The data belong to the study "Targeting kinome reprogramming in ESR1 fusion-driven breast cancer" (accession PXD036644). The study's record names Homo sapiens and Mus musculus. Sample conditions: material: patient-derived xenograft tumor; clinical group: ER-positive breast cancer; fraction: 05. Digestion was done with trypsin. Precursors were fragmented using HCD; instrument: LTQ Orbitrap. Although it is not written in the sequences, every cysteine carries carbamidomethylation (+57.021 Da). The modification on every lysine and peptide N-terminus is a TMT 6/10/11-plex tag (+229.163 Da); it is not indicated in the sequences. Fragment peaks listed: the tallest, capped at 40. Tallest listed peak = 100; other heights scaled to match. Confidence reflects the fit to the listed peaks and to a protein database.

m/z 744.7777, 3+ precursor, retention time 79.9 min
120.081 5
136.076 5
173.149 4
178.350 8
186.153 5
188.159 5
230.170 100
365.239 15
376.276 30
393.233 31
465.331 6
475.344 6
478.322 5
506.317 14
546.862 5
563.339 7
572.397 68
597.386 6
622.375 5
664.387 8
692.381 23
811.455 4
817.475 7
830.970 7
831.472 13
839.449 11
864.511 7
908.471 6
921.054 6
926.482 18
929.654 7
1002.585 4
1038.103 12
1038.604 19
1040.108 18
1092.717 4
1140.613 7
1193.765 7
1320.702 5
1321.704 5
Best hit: YLGEFSITYKPVK [almost certain]
Chemical formula: C99[13C]12H173N18[15N]3O26
Mass error: -2.8 ppm
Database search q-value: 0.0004
Peptide ends: one end was not made by the enzyme
Residues whose order the peaks leave open: none
Annotation:
120.081 5 immonium F
136.076 5 immonium Y
173.149 4 unassigned
178.350 8 unassigned
186.153 5 unassigned
188.159 5 unassigned
230.170 100 cleaved tag
365.239 15 a1
376.276 30 y1
393.233 31 b1
465.331 6 y4(2+)
475.344 6 y2
478.322 5 a2
506.317 14 b2
546.862 5 y5(2+)
563.339 7 b3
572.397 68 y3
597.386 6 y6(2+)
622.375 5 int(TYK)
664.387 8 a4
692.381 23 b4
811.455 4 a5
817.475 7 unassigned
830.970 7 b10(2+)
831.472 13 b10(2+) 13C
839.449 11 b5
864.511 7 unassigned
908.471 6 b6-18
921.054 6 unassigned
926.482 18 b6
929.654 7 y4
1002.585 4 unassigned
1038.103 12 unassigned
1038.604 19 unassigned
1040.108 18 unassigned
1092.717 4 y5
1140.613 7 b8
1193.765 7 y6
1320.702 5 unassigned
1321.704 5 unassigned